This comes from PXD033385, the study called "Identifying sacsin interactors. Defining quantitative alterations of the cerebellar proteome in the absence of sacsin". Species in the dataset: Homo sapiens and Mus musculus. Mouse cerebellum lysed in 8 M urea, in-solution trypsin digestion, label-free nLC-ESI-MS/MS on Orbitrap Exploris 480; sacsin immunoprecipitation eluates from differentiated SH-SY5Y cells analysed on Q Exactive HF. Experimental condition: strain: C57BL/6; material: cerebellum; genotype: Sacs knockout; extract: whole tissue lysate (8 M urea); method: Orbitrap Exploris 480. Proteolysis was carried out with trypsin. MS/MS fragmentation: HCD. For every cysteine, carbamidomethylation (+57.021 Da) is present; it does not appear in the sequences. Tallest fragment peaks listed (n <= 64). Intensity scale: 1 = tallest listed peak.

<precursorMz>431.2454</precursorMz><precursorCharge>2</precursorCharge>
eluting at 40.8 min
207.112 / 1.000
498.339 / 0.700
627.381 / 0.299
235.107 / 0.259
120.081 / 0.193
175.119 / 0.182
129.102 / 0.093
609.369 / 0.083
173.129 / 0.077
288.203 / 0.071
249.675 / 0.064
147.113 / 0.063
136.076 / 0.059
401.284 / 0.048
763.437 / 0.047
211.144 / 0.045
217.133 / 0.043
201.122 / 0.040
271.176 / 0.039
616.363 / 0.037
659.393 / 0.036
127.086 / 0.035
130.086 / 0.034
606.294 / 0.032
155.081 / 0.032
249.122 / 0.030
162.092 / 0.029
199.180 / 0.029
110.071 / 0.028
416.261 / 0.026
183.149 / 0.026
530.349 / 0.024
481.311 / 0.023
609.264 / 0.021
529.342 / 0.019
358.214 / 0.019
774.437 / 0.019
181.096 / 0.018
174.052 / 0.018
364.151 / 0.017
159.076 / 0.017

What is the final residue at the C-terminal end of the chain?
Arginine (R)

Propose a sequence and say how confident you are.
SFEPILR
How sure: secure
Lower-ranked matches: n/a

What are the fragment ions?
Imm-F 120.081
y(1) 175.119
int(PI-CO) 183.149
a(2) 207.112
int(PI) 211.144
b(2) 235.107
y(4) 2+ 249.675
y(2)-NH3 271.176
y(2) 288.203
b(3) 364.151
y(3) 401.284
y(4)-NH3 481.311
y(4) 498.339
y(5)-H2O 609.369
y(5) 627.381
y(6) 774.437

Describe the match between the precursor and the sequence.
Taking 431.2451 as the calculated m/z, the error equals +0.7 ppm.